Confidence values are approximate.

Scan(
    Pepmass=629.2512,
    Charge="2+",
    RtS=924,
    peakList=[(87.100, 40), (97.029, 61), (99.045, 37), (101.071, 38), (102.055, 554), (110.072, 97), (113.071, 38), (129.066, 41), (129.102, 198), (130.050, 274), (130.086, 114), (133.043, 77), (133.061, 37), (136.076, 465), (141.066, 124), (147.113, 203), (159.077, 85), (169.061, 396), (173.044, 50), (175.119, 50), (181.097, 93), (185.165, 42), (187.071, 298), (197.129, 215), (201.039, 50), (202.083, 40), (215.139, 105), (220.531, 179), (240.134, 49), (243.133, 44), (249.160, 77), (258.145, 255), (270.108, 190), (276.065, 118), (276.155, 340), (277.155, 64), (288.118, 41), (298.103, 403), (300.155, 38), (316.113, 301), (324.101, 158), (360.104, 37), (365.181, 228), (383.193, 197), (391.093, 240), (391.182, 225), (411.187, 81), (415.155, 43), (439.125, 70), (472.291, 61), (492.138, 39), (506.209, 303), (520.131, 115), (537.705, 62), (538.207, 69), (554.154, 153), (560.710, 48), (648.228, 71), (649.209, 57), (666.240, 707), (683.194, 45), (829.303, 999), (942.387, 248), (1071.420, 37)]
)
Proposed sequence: EGEIYC(cam)DDEK - confident, 99%
Mods: carbamidomethylation on C6 | Elemental formula: C51H76N12O23S | Error: +0.9 ppm | Intensity explained: 76% | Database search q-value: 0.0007 | Protein match: Tetratricopeptide repeat protein, putative (PF3D7_1241900, Q8I510) | Observed mass: 1256.488 Da | Residues whose order the peaks leave open: E1-G2
Peak assignments:
102.06: a1
129.10: y1-H2O
130.09: y1-NH3
133.04: C(cam) immonium
136.08: Y immonium
147.11: y1
159.08: a2
169.06: b2-H2O
187.07: b2
215.14: int. EI-CO
243.13: int. EI
249.16: int. IY-CO
258.15: y2-H2O
276.07: int. C(cam)D
276.16: y2
277.16: int. IY
288.12: a3
298.10: b3-H2O
300.16: int. GEI
316.11: b3
324.10: int. YC(cam)
360.10: int. DDE
391.09: int. C(cam)DD
391.18: y3
411.19: b4-H2O
415.16: y6++
439.13: int. YC(cam)D
506.21: y4
520.13: int. C(cam)DDE
554.15: int. YC(cam)DD
648.23: y5-H2O
649.21: y5-NH3
666.24: y5
829.30: y6
942.39: y7
1071.42: y8

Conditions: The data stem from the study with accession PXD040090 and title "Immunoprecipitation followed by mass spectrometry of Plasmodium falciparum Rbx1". This one is from Plasmodium falciparum 3D7. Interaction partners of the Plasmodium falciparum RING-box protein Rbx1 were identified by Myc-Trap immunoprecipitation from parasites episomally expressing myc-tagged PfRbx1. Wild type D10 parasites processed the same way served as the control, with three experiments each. Parasite lysates (NP-40) immunoprecipitated with Myc-Trap beads; eluates stacked on SDS-PAGE, in-gel trypsin digestion; LC-MS/MS on Q Exactive HF with HCD fragmentation. Conditions of this sample: treatment: Myc-Trap immunoprecipitation; extract: anti-Myc immunoprecipitate eluate. Digestion protease: trypsin. Instrument: Q Exactive HF, HCD.